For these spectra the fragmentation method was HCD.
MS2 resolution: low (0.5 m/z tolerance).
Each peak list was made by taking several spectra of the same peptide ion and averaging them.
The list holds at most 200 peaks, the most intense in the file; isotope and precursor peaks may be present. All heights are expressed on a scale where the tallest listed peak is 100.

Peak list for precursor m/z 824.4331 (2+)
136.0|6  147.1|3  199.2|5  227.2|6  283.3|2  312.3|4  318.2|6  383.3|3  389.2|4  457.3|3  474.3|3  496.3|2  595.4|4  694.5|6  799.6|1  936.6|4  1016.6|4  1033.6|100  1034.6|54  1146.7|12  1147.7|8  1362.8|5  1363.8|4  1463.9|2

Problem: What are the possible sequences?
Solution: LATSEIPEIVEQYR
Chance of being right: 0.99

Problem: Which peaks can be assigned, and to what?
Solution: [(136.0, "immonium Y"), (474.3, "a5"), (595.4, "y4"), (1016.6, "y8-NH3"), (1033.6, "y8"), (1034.6, "y8 iso1"), (1146.7, "y9"), (1147.7, "y9 iso1"), (1362.8, "y11"), (1363.8, "y11 iso1"), (1463.9, "y12")]

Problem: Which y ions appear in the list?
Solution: y4, y8, y9, y11 and y12.

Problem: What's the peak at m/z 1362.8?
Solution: The ion at m/z 1362.8 is y11, corresponding to the last 11 residues (SEIPEIVEQYR), charge 1+.

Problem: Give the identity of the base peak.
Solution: That's y8 at m/z 1033.6, in other words the last 8 residues (PEIVEQYR), charge 1+.